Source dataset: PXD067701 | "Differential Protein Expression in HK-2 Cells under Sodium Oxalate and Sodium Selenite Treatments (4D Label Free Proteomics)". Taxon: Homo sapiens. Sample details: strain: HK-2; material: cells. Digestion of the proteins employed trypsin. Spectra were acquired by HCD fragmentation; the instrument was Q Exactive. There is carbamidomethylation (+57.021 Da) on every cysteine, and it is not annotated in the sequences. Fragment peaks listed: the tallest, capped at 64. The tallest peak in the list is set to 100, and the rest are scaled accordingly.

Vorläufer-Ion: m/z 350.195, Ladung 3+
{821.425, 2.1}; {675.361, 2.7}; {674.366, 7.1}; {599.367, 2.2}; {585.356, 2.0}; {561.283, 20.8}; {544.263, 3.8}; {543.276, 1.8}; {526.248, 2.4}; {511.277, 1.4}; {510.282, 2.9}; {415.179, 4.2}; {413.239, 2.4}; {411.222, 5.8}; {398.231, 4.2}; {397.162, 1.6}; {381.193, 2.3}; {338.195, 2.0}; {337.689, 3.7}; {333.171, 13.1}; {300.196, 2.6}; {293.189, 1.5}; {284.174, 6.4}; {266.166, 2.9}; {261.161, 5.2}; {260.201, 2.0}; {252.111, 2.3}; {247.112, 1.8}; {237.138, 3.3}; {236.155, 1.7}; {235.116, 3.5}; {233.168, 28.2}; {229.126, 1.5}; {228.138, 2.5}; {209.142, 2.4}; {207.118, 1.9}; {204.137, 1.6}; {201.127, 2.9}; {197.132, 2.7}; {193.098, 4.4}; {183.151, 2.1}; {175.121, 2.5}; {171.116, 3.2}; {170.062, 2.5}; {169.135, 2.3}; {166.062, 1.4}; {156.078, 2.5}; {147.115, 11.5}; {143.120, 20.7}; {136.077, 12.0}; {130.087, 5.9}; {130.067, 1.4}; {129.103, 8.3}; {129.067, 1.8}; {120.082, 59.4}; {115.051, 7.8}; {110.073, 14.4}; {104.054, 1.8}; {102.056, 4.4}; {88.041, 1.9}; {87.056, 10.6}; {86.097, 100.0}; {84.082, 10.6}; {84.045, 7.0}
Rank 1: GGLFIYNHK
ID confidence: almost certain, 99%
Modified residues: none
Calculated mass: 1047.5502 Da
Bond coverage: 6 of 8
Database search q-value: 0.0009
Organism: Homo sapiens
Neutral mass: 1047.563 Da
Peptide ends: one end was not made by the enzyme
Stretches of unproven order: Y6-N7
Fragment matches: [(147.115, "y1"), (284.174, "y2"), (561.283, "y4"), (674.366, "y5"), (337.689, "y5^2+"), (821.425, "y6"), (411.222, "y6^2+"), (115.051, "b2"), (228.138, "b3"), (129.103, "y1-H2O"), (130.087, "y1-NH3"), (266.166, "y2-H2O"), (381.193, "y3-NH3"), (543.276, "y4-H2O"), (544.263, "y4-NH3"), (87.056, "a2"), (143.120, "int GL-CO"), (171.116, "int GL"), (233.168, "int LF-CO"), (252.111, "int NH"), (261.161, "int LF"), (415.179, "int YNH"), (84.082, "imm. K-NH3"), (86.097, "imm. L/I"), (110.073, "imm. H"), (120.082, "imm. F"), (136.077, "imm. Y")]